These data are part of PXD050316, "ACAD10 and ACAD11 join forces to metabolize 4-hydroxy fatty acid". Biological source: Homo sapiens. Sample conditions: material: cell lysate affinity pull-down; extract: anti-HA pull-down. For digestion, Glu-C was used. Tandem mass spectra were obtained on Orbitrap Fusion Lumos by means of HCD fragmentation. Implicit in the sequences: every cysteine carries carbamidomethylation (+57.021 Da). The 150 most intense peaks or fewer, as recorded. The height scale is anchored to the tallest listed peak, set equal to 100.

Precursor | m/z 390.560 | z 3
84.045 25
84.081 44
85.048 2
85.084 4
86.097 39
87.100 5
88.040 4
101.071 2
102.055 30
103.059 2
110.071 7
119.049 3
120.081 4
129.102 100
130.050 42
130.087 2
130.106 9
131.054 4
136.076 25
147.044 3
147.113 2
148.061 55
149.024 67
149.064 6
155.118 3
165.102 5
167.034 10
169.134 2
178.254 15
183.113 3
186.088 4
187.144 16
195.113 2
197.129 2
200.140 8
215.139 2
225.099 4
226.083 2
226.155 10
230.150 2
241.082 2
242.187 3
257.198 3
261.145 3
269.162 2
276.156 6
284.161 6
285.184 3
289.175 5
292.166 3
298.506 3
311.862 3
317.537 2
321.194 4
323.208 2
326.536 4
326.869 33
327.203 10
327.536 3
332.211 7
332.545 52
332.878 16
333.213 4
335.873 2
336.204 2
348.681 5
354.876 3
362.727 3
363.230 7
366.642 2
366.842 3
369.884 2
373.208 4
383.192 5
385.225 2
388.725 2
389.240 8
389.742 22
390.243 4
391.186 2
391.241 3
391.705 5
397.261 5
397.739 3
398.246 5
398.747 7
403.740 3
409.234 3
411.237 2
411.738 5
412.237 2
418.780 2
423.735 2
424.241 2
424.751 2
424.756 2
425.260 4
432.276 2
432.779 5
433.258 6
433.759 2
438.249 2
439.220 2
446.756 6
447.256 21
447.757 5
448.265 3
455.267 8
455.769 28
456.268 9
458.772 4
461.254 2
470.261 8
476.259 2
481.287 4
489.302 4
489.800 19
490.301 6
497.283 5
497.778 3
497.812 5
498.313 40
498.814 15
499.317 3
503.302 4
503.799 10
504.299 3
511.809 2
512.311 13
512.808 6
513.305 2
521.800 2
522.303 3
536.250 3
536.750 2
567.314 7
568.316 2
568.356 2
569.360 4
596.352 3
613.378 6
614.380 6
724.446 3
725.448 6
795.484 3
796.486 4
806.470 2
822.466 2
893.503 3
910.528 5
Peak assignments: y1 at 148.061, y2 at 261.145, b4 at 497.283, b5 at 596.352, b6 at 724.446, b6^2 at 362.727, b7 at 795.484, b7^2 at 398.246, b8^2 at 455.267, b9^2 at 511.809, y1-H2O at 130.050, b8-NH3^2 at 446.756, a1 at 84.045, a5 at 568.356, imm. K-NH3 at 84.081, imm. L/I at 86.097, imm. Q at 101.071, imm. E at 102.055, a1 13C at 85.048, imm. K-NH3 13C at 85.084, imm. L/I 13C at 87.100, imm. E 13C at 103.059, y1-H2O 13C at 131.054, y1 13C at 149.064
Peptide call: (pyro)-QTKRVKANLE 0.99
Mods: cyclisation to pyroglutamate on the N-terminus
Molecular formula: C50H88N16O16
Share of listed intensity explained: 25%
Backbone bonds with an ion: 6 of 9
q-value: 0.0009
Protein's organism: Homo sapiens
Residues whose order the peaks leave open: Q1-R4